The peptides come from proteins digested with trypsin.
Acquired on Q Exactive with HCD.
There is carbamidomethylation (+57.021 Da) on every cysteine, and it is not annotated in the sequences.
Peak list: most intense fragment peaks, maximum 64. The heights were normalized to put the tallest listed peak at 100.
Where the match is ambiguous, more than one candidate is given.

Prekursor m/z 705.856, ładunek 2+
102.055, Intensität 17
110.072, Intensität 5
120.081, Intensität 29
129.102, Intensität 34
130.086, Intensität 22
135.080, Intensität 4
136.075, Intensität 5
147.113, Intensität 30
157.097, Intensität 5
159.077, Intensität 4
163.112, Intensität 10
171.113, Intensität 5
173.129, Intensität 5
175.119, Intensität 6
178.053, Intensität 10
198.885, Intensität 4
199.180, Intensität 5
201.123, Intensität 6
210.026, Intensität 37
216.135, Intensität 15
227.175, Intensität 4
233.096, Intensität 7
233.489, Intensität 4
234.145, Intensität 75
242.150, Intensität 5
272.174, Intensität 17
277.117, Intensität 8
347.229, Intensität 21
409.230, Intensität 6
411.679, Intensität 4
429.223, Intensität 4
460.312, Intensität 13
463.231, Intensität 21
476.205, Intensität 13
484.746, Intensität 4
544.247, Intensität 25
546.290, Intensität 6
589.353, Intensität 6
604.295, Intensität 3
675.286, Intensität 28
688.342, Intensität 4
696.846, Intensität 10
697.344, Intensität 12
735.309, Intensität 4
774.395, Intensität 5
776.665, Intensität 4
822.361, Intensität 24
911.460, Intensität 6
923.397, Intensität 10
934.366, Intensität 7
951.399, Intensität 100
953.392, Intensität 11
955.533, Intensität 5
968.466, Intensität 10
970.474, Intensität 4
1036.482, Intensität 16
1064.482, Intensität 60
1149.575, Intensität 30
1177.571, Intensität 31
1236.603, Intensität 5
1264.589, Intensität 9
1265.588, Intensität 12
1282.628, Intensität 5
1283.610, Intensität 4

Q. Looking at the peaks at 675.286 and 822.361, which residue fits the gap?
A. Difference 147.075, in line with phenylalanine (F) (residue mass 147.068).

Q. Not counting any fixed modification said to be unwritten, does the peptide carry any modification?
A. No modifications to list.

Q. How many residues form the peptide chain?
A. Length: 12 residues.

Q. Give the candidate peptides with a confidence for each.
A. RGNTDMFELLSK (confident)

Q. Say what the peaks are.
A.
- b8, 951.399
- y2, 234.145
- b9, 1064.482
- y1-H2O, 129.102
- b10, 1177.571
- a10, 1149.575
- y1, 147.113
- immonium F, 120.081
- b6, 675.286
- b5, 544.247
- b7, 822.361
- y1-NH3, 130.086
- y3, 347.229
- immonium E, 102.055
- a9, 1036.482
- y2-H2O, 216.135
- y4, 460.312
- b8++, 476.205
- b11 13C, 1265.588
- precursor-NH3++, 697.344
- precursor-H2O++, 696.846
- b11, 1264.589
- internal FE, 277.117
- b8-NH3, 934.366
- y5, 589.353
- internal LS, 201.123
- y11-H2O, 1236.603
- internal LS-CO, 173.129
- internal LL-CO, 199.180
- b7++, 411.679
- b4, 429.223
- internal LL, 227.175